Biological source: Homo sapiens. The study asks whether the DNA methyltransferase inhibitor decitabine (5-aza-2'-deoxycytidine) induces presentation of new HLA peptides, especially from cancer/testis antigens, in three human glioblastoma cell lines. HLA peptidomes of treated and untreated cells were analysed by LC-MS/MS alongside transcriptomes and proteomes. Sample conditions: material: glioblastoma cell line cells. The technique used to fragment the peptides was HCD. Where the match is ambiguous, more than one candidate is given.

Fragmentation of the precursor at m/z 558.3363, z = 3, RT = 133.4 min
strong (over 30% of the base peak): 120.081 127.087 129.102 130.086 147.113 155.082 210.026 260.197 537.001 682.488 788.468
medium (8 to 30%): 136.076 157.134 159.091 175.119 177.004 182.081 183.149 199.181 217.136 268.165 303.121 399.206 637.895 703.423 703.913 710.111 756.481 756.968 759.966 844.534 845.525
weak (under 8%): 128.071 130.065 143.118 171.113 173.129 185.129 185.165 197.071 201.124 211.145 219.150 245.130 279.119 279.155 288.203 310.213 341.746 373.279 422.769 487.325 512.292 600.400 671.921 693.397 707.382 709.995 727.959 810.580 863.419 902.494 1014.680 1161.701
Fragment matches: 129.10 y1-H2O, 120.08 imm. F, 147.11 y1, 788.47 y14++, 155.08 b2, 127.09 a2, 537.00 precursor-CH4SO+++, 130.09 y1-NH3, 682.49 y6, 260.20 y2, 268.17 b3, 703.42 y12++, 637.90 y11++, 759.97 y13++, 399.21 b4, 217.14 internal LM-CO, 183.15 internal PL-CO, 863.42 b8, 245.13 internal LM, 341.75 y6++, 211.15 internal PL, 727.96 y13-CH4SO++, 143.12 internal GL-CO, 373.28 y3, 310.21 internal PLV, 512.29 b5, 1161.70 y10, 171.11 internal GL, 1014.68 y9, 810.58 y7
Best candidate: PGLMLM[Oxidation]GFKPLVLLK, probability 99%
Mods: oxidation on M6; Chemical formula: C80H137N17O17S2; Calculated mass: 1671.9820 Da; Precursor mass error: +3.0 ppm; Intensity explained: 66%; Organism: Homo sapiens; Residues whose order the peaks leave open: G7-F8, P10-V12